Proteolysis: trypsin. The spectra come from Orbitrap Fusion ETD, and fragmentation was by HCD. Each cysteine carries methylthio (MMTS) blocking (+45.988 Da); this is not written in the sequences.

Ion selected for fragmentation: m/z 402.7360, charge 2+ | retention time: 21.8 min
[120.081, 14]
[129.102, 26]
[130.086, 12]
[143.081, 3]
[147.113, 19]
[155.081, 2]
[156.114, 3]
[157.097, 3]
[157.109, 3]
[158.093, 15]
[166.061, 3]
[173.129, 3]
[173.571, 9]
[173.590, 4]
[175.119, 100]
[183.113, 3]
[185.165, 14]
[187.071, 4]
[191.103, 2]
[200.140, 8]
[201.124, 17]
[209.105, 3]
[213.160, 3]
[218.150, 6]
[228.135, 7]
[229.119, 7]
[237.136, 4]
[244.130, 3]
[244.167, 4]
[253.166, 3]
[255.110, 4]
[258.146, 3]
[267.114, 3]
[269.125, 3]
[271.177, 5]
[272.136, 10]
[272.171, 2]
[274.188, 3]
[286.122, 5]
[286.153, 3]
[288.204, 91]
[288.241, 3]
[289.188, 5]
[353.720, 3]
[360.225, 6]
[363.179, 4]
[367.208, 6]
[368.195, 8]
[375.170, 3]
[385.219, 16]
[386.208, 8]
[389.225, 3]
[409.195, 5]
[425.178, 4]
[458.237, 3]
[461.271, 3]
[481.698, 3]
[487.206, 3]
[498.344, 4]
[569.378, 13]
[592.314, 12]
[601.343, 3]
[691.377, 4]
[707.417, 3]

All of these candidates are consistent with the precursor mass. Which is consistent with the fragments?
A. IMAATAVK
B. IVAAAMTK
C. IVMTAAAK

Answer: C
Totals of matched b and y ions: 2 for A, 4 for B and 8 for C.

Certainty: 99%
Fragment annotation: 129.102 [y1-H2O], 147.113 [y1], 201.124 [y2-NH3], 185.165 [a2], 130.086 [y1-NH3], 592.314 [y6], 200.140 [y2-H2O], 360.225 [y4], 218.150 [y2], 271.177 [y3-H2O], 289.188 [y3], 691.377 [y7], 213.160 [b2], 461.271 [y5]